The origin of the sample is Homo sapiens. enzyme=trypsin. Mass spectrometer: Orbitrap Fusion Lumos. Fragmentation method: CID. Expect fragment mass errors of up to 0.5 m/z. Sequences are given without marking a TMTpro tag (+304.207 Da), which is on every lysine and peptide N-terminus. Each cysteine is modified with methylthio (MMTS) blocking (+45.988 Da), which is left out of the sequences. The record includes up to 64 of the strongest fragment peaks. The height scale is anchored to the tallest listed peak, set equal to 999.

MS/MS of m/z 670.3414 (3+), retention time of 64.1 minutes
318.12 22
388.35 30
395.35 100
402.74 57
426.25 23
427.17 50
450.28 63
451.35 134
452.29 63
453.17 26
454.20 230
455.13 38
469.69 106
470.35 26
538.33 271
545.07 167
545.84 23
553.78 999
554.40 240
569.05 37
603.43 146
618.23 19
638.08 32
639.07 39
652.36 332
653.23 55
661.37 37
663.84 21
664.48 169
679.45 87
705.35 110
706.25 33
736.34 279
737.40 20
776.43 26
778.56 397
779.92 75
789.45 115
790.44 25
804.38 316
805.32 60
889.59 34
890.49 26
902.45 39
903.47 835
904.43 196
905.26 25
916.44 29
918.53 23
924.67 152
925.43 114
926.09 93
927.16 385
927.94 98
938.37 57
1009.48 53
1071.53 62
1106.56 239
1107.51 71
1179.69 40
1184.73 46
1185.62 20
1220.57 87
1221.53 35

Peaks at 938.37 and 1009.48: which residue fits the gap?
The gap is 71.11, which matches alanine (A), residue mass 71.04.

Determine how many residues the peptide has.
Residues: 13.

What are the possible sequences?
CPPGVVPACHNSK - confident

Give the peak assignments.
553.78 (y7^2), 903.47 (b6), 778.56 (y12^2), 652.36 (y3), 804.38 (b5), 736.34 (b11^2), 538.33 (y2), 1106.56 (y7), 454.20 (b1), 904.43 (b6 isotope), 664.48 (precursor-18^3), 603.43 (y8^2), 451.35 (y1), 789.45 (y4), 705.35 (b4), 469.69 (y5^2), 395.35 (y4^2), 1220.57 (b9), 679.45 (b10^2), 779.92 (b12^2), 1107.51 (y7 isotope), 1071.53 (b8), 805.32 (b5 isotope), 938.37 (y5), 653.23 (y3 isotope), 1009.48 (y6), 455.13 (b1 isotope), 1221.53 (b9 isotope), 706.25 (b4 isotope), 776.43 (a5), 790.44 (y4 isotope), 426.25 (a1)

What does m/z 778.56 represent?
Ion y12^2 is the peak at m/z 778.56: the last 12 residues (PPGVVPACHNSK), charge 2+.

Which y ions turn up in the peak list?
y1, y2, y3, y4, y5, y6, y7, y8 and y12.

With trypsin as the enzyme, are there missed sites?
None were missed.

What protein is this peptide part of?
Fatty acid synthase (FASN, P49327), residues 634 to 646.